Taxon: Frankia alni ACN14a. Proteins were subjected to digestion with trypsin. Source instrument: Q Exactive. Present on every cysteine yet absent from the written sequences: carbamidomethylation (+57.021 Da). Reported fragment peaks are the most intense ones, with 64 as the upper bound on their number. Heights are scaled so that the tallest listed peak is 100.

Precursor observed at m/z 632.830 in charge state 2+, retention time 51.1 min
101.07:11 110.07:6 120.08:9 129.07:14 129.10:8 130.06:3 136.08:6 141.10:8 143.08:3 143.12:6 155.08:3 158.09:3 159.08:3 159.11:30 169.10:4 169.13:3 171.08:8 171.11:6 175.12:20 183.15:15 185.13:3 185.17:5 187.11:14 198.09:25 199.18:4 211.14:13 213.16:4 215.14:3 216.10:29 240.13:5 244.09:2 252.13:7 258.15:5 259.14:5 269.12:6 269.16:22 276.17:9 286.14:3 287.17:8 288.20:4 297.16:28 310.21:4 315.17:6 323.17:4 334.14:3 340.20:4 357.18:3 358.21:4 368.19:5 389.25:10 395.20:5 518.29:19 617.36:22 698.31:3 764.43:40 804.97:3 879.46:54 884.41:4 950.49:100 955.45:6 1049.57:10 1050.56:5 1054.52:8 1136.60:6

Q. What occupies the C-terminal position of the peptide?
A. Residue: arginine (R).

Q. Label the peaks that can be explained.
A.
101.07  a2
120.08  imm(F)
129.07  b2
143.12  int VA-CO
158.09  y1-NH3
159.08  int AS
159.11  int SV-CO
169.10  int SV-H2O
171.11  int VA
175.12  y1
187.11  int SV
198.09  b3-H2O
215.14  int IT
216.10  b3
240.13  int ASV-H2O
258.15  int ASV
259.14  y2-NH3
276.17  y2
286.14  int VAD
287.17  a4
297.16  b4-H2O
315.17  b4
334.14  int ADF
368.19  b5-H2O
389.25  y3
518.29  y4
617.36  y5
764.43  y6
879.46  y7
950.49  y8
1049.57  y9
1136.60  y10

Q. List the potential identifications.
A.
1. GASVADFVEITR	firm, 99%

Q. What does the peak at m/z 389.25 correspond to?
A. mz=389.25; ion=y3; description=the last 3 residues (ITR), charge 1+

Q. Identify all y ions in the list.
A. y1, y2, y3, y4, y5, y6, y7, y8, y9 and y10.